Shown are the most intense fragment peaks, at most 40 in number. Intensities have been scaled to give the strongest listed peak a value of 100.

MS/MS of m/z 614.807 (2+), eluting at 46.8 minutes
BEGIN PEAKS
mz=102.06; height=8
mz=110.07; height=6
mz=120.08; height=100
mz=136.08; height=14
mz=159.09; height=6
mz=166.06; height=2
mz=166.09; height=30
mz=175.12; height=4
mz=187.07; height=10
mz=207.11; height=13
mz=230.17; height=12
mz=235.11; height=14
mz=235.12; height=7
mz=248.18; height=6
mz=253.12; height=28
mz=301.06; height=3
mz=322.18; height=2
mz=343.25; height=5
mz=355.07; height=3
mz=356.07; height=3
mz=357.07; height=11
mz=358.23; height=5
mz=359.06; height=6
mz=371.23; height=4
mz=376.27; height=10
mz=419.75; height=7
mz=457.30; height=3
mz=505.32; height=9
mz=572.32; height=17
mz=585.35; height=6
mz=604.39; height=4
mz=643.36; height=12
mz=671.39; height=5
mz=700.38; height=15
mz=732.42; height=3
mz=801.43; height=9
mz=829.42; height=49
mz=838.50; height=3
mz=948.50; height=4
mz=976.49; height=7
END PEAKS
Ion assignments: 102.06: imm E, 120.08: imm F, 166.09: y1, 187.07: DA internal, 230.17: cleaved tag, 235.11: y2-H2O, 253.12: y2, 343.25: b1, 457.30: b2, 572.32: b3, 643.36: b4, 700.38: b5, 801.43: a6, 829.42: b6, 948.50: a7, 976.49: b7
Best hit: (+229.16)-INDAGEFSF
Assignment confidence: confident
Could also be: -
Modified residues: a TMT 6/10/11-plex tag on the N-terminus | Calculated monoisotopic mass: 1227.5975 Da | Share of listed intensity explained: 69% | Bonds covered: 8 of 8 | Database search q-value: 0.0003 | Source protein: ABC transporter substrate-binding protein (DQK91_13695, A0A6P1ZF97) | Protein positions: 371-379 | Species: Oceanidesulfovibrio marinus | Measured neutral mass: 1227.599 Da | Order taken from the database: none

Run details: Organism(s): Oceanidesulfovibrio marinus. Proteolytic enzyme: trypsin. Instrument: Q Exactive Plus; fragmentation: HCD.